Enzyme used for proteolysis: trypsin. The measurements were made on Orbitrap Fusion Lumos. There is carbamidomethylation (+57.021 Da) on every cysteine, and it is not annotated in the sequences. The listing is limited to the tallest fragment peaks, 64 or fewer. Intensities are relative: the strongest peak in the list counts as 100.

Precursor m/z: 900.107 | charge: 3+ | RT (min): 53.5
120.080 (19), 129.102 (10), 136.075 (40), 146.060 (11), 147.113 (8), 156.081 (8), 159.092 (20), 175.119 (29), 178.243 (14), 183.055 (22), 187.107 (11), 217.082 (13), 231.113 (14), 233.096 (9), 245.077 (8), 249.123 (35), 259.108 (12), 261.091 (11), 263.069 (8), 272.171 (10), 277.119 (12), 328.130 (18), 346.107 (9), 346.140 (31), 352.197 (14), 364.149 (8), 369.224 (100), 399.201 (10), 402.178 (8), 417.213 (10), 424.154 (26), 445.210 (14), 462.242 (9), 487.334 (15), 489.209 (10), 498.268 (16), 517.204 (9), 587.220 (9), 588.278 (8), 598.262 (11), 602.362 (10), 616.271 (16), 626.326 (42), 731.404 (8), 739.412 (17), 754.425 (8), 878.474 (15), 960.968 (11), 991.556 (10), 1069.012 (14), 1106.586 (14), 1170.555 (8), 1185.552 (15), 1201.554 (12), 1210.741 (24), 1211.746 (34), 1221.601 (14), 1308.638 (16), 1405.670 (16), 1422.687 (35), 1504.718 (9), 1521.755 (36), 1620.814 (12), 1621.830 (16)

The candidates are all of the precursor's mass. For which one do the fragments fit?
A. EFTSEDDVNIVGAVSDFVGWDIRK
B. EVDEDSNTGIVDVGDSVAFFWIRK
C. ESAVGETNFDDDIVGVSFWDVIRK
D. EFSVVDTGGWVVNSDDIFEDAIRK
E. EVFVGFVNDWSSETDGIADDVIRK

D = EFSVVDTGGWVVNSDDIFEDAIRK.

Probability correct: 0.99
Assigned peaks:
147.113  y1+
487.334  y4+
602.362  y5+
731.404  y6+
878.474  y7+
991.556  y8+
1106.586  y9+
1221.601  y10+
1308.638  y11+
1422.687  y12+
1521.755  y13+
1620.814  y14+
960.968  y17++
1069.012  y19++
277.119  b2+
364.149  b3+
129.102  y1-H2O+
1405.670  y12-NH3+
1504.718  y13-NH3+
259.108  b2-H2O+
346.140  b3-H2O+
445.210  b4-H2O+
249.123  a2+
402.178  internal TGGW
120.080  imm F
159.092  imm W
1621.830  y14+ isotope